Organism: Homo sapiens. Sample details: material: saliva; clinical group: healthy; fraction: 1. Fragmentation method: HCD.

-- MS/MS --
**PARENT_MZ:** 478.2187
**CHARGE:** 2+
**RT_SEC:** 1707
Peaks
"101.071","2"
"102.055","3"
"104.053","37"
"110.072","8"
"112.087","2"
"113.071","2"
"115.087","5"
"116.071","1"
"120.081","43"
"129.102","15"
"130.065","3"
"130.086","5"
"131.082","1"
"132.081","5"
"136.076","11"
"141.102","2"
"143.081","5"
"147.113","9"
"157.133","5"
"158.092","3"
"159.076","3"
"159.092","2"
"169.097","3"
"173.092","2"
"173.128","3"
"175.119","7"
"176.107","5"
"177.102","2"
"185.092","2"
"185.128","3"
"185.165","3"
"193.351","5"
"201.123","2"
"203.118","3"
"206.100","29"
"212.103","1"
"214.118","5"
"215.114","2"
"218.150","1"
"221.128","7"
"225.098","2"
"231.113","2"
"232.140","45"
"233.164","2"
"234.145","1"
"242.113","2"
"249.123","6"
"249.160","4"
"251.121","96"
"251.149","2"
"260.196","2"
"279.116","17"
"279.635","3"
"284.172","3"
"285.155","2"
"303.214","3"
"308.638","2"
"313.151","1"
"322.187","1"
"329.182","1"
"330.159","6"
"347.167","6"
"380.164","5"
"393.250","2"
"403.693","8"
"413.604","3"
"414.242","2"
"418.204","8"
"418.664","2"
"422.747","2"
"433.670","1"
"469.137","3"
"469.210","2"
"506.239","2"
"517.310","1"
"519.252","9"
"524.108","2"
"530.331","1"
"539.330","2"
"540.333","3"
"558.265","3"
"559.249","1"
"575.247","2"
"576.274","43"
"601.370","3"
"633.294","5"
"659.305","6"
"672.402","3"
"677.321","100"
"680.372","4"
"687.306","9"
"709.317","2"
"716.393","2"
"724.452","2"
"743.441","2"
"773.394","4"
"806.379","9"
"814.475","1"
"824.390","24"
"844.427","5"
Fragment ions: 104.053 [immonium M], 112.087 [immonium R-NH3], 120.081 [immonium F], 131.082 [TG-CO internal], 158.092 [y1-NH3], 159.076 [TG internal], 173.092 [TA internal], 175.119 [y1], 215.114 [y2-NH3], 221.128 [FT-CO internal], 231.113 [FT-H2O internal], 232.140 [y2], 249.123 [FT internal], 251.121 [a2], 279.116 [b2], 279.635 [y6-H2O++], 330.159 [y7-H2O++], 347.167 [y3], 380.164 [b3], 403.693 [y8-H2O++], 418.204 [y4], 469.210 [p-H2O++], 519.252 [y5], 558.265 [y6-H2O], 559.249 [y6-NH3], 576.274 [y6], 659.305 [y7-H2O], 677.321 [y7], 806.379 [y8-H2O], 824.390 [y8]
Sequence: MFTGTADGR
Probability: 0.99
Mass error: -0.1 ppm; Species: Homo sapiens; Measured neutral mass: 954.423 Da; Residues the ladder does not order: none